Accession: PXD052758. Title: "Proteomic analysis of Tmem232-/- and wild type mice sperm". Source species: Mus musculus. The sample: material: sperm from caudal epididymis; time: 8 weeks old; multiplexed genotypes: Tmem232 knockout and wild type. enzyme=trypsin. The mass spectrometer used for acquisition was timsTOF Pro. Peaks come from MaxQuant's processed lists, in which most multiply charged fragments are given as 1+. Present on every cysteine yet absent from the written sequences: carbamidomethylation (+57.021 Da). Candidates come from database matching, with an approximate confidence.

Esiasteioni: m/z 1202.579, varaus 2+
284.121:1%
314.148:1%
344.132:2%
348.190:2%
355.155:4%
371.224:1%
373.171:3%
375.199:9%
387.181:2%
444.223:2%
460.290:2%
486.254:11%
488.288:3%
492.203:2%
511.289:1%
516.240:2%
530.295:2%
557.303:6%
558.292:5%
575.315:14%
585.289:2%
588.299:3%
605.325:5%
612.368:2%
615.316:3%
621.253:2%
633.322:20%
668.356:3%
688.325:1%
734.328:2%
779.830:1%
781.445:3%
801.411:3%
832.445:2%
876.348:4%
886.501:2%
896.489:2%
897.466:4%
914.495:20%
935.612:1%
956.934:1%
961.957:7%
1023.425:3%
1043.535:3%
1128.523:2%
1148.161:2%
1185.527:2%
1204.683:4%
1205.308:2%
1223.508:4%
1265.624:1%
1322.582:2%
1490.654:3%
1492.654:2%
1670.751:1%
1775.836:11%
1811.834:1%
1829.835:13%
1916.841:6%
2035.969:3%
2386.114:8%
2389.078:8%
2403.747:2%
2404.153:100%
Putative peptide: LNFLSPELPAVAEFSTNETMGH
Match confidence: 0.90
Theoretical neutral mass: 2403.1417 Da
Bonds covered: 10 of 21
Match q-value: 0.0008
Protein: Trifunctional enzyme subunit beta, mitochondrial (Hadhb, Q99JY0)
Precursor neutral mass: 2403.143 Da
Specificity: one end was not made by the enzyme
Assigned peaks: y3 +MGH 344.132, y8 876.348, y9 +F 1023.425, y11 +AE 1223.508, y12 +V 1322.582, y14 +PA 1490.654, y17 +PEL 1829.835, y18 +S 1916.841, b3 +LNF 375.199, b4 +L 488.288, b5 +S 575.315, b7 +PE 801.411, b8 +L 914.495, y17-H2O 1811.834, b5-H2O 557.303, b5-NH3 558.292, b8-H2O 896.489, b8-NH3 897.466, a4 460.290, a8 886.501, p 2404.153, int(FLS) 348.190, int(PAVAEF) 615.316